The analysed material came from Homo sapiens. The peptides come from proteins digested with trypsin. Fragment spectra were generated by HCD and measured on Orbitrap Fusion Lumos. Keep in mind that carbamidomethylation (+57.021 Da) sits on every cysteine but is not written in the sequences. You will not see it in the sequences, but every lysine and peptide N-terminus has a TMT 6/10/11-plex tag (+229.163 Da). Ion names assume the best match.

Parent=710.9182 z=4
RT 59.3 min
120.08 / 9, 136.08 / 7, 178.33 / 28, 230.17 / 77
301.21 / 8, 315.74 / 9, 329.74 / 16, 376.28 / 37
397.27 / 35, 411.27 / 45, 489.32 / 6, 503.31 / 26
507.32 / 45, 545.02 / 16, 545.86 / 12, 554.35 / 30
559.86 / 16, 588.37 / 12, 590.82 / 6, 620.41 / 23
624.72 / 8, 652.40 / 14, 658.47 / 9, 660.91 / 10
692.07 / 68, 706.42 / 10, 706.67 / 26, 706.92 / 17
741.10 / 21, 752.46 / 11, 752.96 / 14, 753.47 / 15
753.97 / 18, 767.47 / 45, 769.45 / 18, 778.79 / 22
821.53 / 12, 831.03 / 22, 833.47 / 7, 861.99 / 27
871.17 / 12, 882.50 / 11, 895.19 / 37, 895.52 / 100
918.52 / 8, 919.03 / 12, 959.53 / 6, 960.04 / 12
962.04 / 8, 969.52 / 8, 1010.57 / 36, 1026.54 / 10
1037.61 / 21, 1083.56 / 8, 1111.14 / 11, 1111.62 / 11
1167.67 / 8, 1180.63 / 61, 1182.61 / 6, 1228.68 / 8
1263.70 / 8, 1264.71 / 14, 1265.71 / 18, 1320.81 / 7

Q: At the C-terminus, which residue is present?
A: Lysine, written K.

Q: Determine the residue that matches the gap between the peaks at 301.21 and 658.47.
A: The separation is 357.26, consistent with lysine (K) with a TMT 6/10/11-plex tag at residue mass 357.26.

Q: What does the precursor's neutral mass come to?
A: Multiplying (m/z − 1.00728) by 4 gives a neutral mass of 2839.644 Da.

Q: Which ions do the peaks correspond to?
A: y1 376.28 | y2 507.32 | y3 620.41 | y4 767.47 | y5 882.50 | y6 969.52 | y9 1180.63 | y9++ 590.82 | y10++ 769.45 | y11++ 833.47 | y12++ 861.99 | y13++ 918.52 | y14++ 962.04 | y15++ 1010.57 | b1 301.21 | b2 658.47 | b2++ 329.74 | b3++ 411.27 | b5++ 503.31 | b6++ 559.86 | b7++ 588.37 | b8++ 652.40 | b9++ 831.03 | b9+++ 554.35 | b12+++ 624.72 | b14++ 1037.61 | b14+++ 692.07 | b15++ 1111.14 | b15+++ 741.10 | b16+++ 778.79 | parent-H2O++++ 706.42 | parent-NH3++++ 706.67 | F immonium 120.08 | Y immonium 136.08 | tag ion 230.17 | parent-NH3++++ M+1 706.92 | y13++ M+1 919.03

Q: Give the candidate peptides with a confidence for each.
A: AKYPSLGQKPGGSDFLMK [99%]

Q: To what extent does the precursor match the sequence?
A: The error is -0.2 ppm relative to the theoretical m/z of 710.9183.

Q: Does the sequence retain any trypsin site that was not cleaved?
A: The number of missed sites is 1: after K2.

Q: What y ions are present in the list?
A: y1, y2, y3, y4, y5, y6, y9, y10, y11, y12, y13, y14 and y15.

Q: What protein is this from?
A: Alpha-endosulfine (ENSA, O43768), residues 39 to 56.